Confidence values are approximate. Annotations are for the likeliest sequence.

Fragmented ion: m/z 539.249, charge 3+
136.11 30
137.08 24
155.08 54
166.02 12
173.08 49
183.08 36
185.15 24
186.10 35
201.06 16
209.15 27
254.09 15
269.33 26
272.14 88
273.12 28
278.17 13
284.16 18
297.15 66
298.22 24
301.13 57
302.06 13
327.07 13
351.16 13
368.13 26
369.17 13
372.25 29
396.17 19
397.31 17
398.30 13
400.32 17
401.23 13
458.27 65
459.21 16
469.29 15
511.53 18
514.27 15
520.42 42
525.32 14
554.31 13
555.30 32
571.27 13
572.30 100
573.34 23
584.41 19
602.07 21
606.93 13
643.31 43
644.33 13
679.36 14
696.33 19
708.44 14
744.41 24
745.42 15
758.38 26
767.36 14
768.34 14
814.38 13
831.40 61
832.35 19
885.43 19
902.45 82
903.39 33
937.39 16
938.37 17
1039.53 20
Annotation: 185.15 is y(1) +R(+10.01), 272.14 is y(2) +S, 401.23 is y(3) +E, 458.27 is y(4) +G, 572.30 is y(5) +N, 643.31 is y(6) +A, 744.41 is y(7) +T, 831.40 is y(8) +S, 902.45 is y(9) +A, 1039.53 is y(10) +H, 520.42 is y(10)²⁺, 602.07 is y(11)²⁺ +Y, 708.44 is y(13)²⁺ +NV, 201.06 is b(2) +EA, 554.31 is y(5)-H2O, 555.30 is y(5)-NH3, 814.38 is y(8)-NH3, 885.43 is y(9)-NH3, 183.08 is b(2)-H2O, 297.15 is b(3)-H2O, 396.17 is b(4)-H2O, 696.33 is b(6)-H2O, 767.36 is b(7)-H2O, 173.08 is a(2), 136.11 is imm(Y), 459.21 is y(4) M+1, 573.34 is y(5) M+1, 644.33 is y(6) M+1, 745.42 is y(7) M+1, 832.35 is y(8) M+1, 903.39 is y(9) M+1
Ranking:
- EANVYHASTANGESR(+10.01), firm
Chemical formula: C59[13C]6H100N18[15N]4O26 | Explained intensity: 60% | Cleavages seen: 12 of 14 | From protein: Serine/threonine-protein kinase RIO1 (RIOK1, Q9BRS2) | Species: Homo sapiens | Observed mass: 1614.725 Da

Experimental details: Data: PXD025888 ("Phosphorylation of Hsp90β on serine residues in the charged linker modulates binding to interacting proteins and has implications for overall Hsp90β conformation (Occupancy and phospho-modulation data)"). Species sampled: Homo sapiens. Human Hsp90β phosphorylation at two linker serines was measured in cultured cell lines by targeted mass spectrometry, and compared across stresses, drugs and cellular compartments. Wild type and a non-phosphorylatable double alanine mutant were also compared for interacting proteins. What were the spectra measured on? Orbitrap Fusion. The fragment scans are low resolution (about ±0.5 m/z).